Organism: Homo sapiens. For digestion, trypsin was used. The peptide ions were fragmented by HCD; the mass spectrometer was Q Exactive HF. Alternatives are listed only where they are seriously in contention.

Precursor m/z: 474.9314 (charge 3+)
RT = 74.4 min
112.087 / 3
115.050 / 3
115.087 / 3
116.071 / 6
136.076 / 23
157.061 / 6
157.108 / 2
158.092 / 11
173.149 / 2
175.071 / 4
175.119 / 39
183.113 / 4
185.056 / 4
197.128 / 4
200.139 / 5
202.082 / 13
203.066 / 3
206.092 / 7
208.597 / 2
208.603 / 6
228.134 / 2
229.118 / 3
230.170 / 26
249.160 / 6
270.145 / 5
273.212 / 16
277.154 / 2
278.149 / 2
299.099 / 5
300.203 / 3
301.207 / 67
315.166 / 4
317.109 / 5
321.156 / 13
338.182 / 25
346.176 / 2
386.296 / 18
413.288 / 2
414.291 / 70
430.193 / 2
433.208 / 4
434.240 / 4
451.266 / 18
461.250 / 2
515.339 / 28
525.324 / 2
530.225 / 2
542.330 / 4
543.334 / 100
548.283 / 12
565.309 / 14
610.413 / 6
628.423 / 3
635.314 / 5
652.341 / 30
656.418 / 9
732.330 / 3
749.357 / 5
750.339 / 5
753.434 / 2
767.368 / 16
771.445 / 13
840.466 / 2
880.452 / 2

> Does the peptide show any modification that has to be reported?
Yes. Mods: a TMT 6/10/11-plex tag on the N-terminus.

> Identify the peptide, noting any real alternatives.
[+229.1629]-ALELDSNLYR
Confidence: 0.99

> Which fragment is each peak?
112.087	Imm-R-NH3
136.076	Imm-Y
157.108	y1-H2O
158.092	y1-NH3
175.071	DS-CO internal
175.119	y1
185.056	DS-H2O internal
200.139	NL-CO internal
202.082	SN internal
203.066	DS internal
228.134	NL internal
229.118	LD internal
230.170	whole tag
249.160	LY-CO internal
273.212	a1
277.154	LY internal
299.099	DSN-H2O internal
301.207	b1
315.166	SNL internal
317.109	DSN internal
321.156	y2-NH3
338.182	y2
386.296	a2
414.291	b2
430.193	LDSN internal
434.240	y3-NH3
451.266	y3
515.339	a3
525.324	b3-H2O
543.334	b3
548.283	y4-NH3
565.309	y4
628.423	a4
635.314	y5-NH3
652.341	y5
656.418	b4
749.357	y6-H2O
750.339	y6-NH3
753.434	b5-H2O
767.368	y6
771.445	b5
840.466	b6-H2O
880.452	y7

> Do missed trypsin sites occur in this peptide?
No missed cleavages.